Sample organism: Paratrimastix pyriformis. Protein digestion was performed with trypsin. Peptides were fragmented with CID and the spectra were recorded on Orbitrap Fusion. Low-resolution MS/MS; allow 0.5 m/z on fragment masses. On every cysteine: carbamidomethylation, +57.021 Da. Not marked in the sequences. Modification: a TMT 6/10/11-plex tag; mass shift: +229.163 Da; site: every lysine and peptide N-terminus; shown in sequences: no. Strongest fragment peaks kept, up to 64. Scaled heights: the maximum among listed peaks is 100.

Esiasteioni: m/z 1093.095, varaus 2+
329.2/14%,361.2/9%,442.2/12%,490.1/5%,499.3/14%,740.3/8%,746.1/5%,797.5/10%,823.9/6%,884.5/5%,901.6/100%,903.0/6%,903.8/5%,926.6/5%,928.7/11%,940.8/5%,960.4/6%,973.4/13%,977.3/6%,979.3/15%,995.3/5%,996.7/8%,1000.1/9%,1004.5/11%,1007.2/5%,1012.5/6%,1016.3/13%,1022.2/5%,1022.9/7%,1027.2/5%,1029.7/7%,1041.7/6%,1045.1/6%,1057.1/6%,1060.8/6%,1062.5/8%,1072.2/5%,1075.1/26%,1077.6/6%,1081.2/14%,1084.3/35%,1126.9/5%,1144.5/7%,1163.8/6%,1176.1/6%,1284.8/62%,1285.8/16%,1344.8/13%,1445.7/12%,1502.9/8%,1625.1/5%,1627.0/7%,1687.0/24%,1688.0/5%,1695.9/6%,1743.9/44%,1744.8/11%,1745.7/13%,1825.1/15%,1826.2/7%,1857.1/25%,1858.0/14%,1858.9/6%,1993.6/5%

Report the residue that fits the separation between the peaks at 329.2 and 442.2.
Between the peaks lies a gap of 113.0, matching leucine or isoleucine (L/I), for which the residue mass is 113.1.

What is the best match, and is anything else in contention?
VLGPSGTSLQDNLLAEWR [99%]

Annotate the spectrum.
y2 +WR 361.2
y3 +E 490.1
y7 901.6
y8 +D 1016.3
y9 +Q 1144.5
y11 +SL 1344.8
y12 +T 1445.7
y13 +G 1502.9
y15 +PS 1687.0
y16 +G 1743.9
y17 +L 1857.1
b1 +V 329.2
b2 +L 442.2
b3 +G 499.3
b6 +PSG 740.3
b8 +TS 928.7
b9 +L 1041.7
b11 +QD 1284.8
b14 +NLL 1625.1
b15 +A 1695.9
b16 +E 1825.1
y7-NH3 884.5
p-H2O^2 1084.3
b11 isotope 1285.8
y15 isotope 1688.0
y16 isotope 1744.8
b16 isotope 1826.2
y17 isotope 1858.0

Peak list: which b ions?
b1, b2, b3, b6, b8, b9, b11, b14, b15 and b16.